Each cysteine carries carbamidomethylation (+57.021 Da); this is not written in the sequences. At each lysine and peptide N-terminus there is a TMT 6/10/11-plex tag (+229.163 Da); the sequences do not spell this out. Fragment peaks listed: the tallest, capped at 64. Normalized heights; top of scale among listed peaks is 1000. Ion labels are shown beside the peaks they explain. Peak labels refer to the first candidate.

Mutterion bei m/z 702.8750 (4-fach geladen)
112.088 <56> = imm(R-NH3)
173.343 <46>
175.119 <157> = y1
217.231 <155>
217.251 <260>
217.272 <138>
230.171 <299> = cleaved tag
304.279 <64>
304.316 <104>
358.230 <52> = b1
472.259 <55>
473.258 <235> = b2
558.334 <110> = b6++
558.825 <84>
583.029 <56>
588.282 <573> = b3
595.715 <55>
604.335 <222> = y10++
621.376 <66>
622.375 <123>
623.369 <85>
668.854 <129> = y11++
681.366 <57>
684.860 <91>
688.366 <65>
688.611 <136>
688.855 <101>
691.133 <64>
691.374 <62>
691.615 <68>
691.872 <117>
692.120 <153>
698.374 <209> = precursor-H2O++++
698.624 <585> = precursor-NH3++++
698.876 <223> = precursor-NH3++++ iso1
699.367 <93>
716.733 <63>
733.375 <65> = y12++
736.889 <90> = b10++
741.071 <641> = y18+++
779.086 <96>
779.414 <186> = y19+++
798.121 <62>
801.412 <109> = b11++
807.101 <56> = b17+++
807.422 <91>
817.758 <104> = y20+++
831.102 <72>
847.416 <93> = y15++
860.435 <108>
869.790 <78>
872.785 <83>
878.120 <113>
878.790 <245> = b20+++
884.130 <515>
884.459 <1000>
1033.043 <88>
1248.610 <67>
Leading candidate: QDDLGKGGNEESTKTGNAGSR
Confidence in the match: 0.90
PTMs: only the fixed ones; Molecular formula: C106[13C]12H197N32[15N]3O43; Monoisotopic mass: 2807.4618 Da; Precursor mass error: +3.2 ppm; Share of listed intensity explained: 48%; Bond coverage: 9 of 20; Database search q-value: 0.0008; From protein: Superoxide dismutase [Cu-Zn] (Sod1, P07632); Location: 124-144; Species: Rattus norvegicus; Stretches of unproven order: L4-K6, G7-N9, S12-N17, A18-S20

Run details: Organism: Rattus norvegicus. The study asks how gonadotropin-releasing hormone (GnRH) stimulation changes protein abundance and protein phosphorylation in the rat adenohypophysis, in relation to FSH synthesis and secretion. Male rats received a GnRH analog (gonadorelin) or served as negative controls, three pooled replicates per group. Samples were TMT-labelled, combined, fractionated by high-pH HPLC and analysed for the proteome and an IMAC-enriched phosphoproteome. Recorded for this sample: material: adenohypophysis; multiplexed conditions: negative control and GnRH (gonadorelin) treated. Peptides were generated by digestion with trypsin. Mass spectrometer Q Exactive HF, fragmentation HCD.